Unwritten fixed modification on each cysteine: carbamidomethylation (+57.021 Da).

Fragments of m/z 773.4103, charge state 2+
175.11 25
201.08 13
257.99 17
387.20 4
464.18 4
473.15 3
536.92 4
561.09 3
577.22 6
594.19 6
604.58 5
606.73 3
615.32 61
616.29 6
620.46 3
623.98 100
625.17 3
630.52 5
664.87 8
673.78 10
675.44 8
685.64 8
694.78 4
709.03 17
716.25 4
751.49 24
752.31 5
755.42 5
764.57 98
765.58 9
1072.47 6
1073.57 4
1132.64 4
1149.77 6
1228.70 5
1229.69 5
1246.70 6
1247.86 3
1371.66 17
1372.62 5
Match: EAVPPGNIPQRPDR
Conf.: 0.99
Modifications: none | Calculated monoisotopic mass: 1544.8059 Da | Error: +0.1 ppm | Matched intensity: 74% | Bonds covered: 5 of 13 | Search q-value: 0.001 | Protein: Leucine-rich repeat-containing protein 7 (LRRC7, Q96NW7) | Observed mass: 1544.806 Da
Assignments: y1 at 175.11, b2 at 201.08, y3 at 387.20, y11-H2O++ at 615.32, y11++ at 623.98, y12++ at 673.78, y13++ at 709.03, y6-NH3 at 751.49, y6-NH3 13C at 752.31, parent-H2O++ at 764.57, y10-NH3 at 1132.64, y11-NH3 at 1229.69, y11 at 1246.70, y11 13C at 1247.86, b13 at 1371.66, b13 13C at 1372.62

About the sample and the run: The sample comes from Homo sapiens. Sample details: strain: HEK293T; material: cells; treatment: biotin; extract: streptavidin pull-down of biotinylated proteins. The protease used was trypsin. Spectra from Orbitrap Fusion, fragmentation method HCD. Fragment masses are of low resolution, good to about 0.5 m/z.